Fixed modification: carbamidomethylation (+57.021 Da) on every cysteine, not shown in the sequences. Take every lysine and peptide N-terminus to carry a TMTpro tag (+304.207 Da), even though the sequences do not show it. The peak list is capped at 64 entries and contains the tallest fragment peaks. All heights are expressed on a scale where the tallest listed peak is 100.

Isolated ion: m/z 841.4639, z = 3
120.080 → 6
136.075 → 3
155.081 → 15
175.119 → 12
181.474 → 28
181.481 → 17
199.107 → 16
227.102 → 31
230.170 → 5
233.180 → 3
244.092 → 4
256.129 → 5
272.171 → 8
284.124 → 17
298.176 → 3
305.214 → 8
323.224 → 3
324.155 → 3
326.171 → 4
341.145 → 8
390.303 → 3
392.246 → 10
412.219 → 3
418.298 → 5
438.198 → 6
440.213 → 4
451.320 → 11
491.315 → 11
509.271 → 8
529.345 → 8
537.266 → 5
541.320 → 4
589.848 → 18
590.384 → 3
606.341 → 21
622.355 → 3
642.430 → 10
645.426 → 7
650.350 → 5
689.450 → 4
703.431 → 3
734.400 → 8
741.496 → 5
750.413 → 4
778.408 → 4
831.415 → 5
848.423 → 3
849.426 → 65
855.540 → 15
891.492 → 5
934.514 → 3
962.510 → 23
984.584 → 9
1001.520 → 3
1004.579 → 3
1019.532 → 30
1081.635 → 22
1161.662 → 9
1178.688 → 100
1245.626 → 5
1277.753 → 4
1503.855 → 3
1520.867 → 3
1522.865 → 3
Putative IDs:
#1 SVDQDLGPEVPPENVLGALLR | 99%
PTMs: only the fixed ones | Monoisotopic mass: 2521.3713 Da | Mass error: -0.5 ppm | Matched intensity: 77% | Bonds covered: 16 of 20 | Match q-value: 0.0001 | Neutral mass: 2521.370 Da | Order taken from the database: P8-E9, G17-L20
Fragment ions:
  155.081 internal GP
  175.119 y1
  199.107 internal PE-CO
  227.102 internal PE
  244.092 internal DQ
  284.124 internal GPE
  305.214 cleaved tag
  324.155 internal PPE
  326.171 internal PEV
  341.145 internal PEN
  392.246 b1
  438.198 internal PPEN
  440.213 internal PENV
  491.315 b2
  529.345 y5
  537.266 internal PPENV
  541.320 y10(2+)
  589.848 y11(2+)
  606.341 b3
  642.430 y6
  650.350 internal PPENVL
  734.400 b4
  741.496 y7
  831.415 b5-H2O
  849.426 b5
  855.540 y8
  934.514 a6
  962.510 b6
  984.584 y9
  1001.520 b7-H2O
  1019.532 b7
  1081.635 y10
  1161.662 y11-NH3
  1178.688 y11
  1245.626 b9
  1277.753 y12
  1503.855 y14

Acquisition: The study covers Homo sapiens and Mus musculus. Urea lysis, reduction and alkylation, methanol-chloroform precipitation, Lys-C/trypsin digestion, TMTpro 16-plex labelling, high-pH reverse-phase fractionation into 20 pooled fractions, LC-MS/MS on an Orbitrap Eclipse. Recorded for this sample: run type: fraction series; material: hippocampus; tmt channels: wild type and Crbn knockout mice (4 each); fraction: 7. The proteins underwent trypsin digestion. Instrument: Orbitrap Eclipse (fragmentation by HCD).